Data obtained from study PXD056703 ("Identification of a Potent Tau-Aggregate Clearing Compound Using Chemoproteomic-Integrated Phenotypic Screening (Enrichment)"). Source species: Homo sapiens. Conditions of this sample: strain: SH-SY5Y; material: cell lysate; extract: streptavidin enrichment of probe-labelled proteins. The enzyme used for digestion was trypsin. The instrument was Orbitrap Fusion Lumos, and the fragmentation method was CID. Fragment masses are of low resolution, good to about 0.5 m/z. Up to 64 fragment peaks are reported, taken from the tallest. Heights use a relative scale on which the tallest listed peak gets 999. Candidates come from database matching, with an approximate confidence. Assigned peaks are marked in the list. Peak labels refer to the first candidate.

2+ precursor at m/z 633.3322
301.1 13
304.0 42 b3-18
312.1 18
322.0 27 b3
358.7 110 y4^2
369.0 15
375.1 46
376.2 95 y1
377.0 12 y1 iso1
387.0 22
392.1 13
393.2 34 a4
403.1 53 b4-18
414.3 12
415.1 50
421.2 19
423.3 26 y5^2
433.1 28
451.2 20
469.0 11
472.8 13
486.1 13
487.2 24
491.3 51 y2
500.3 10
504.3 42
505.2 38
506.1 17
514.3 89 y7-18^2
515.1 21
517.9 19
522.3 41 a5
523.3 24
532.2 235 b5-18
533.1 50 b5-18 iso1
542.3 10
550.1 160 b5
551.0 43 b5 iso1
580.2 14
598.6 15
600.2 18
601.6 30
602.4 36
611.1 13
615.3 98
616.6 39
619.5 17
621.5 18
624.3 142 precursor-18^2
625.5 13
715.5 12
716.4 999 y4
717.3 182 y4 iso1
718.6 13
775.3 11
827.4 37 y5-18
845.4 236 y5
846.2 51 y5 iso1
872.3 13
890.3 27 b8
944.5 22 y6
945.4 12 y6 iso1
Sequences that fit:
- YGTVEPQDK[TMT6plex] 99%
Elemental formula: C53[13C]4H89N12[15N]O19
Theoretical neutral mass: 1264.6502 Da
Error: -0.3 ppm
Intensity explained: 76%
Cleavages seen: 5 of 8
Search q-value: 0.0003
Precursor neutral mass: 1264.650 Da